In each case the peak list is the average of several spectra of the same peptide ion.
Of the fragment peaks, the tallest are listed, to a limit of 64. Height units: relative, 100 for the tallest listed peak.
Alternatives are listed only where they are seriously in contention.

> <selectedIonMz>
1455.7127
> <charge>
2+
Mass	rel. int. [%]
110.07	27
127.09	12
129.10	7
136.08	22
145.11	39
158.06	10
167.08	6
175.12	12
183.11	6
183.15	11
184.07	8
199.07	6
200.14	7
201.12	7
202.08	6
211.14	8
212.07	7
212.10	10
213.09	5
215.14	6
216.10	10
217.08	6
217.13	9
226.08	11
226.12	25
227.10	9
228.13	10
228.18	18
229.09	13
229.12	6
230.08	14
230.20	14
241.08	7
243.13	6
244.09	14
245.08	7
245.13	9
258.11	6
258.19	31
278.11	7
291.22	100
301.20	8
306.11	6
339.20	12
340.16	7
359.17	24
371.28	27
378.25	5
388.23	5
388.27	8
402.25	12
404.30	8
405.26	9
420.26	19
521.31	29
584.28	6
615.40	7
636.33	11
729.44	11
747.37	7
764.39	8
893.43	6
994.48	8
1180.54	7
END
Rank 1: [iTRAQ4plex]-LLPFNPQLFQNNC[Carbamidomethyl]GETEQDTEK[iTRAQ4plex], 99%
Modifications: an iTRAQ 4-plex tag on the N-terminus, carbamidomethylation on C13 and an iTRAQ 4-plex tag on K22
Chemical formula: C121[13C]6H196N32[15N]2O42S
Intensity explained: 48%
Peak assignments: {"intact tag": 145.11, "a1": 230.20, "b1": 258.19, "y1": 291.22, "internal PQL": 339.20, "internal NPQ": 340.16, "internal PFN": 359.17, "b2": 371.28, "y2-H2O": 402.25, "y2": 420.26, "y3": 521.31, "internal PFNPQ": 584.28, "b4": 615.40, "y4": 636.33, "b5": 729.44, "y5-NH3": 747.37, "y5": 764.39, "y6": 893.43, "y7": 994.48, "y9": 1180.54}

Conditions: Species: Plasmodium falciparum. How were the ions fragmented? By HCD.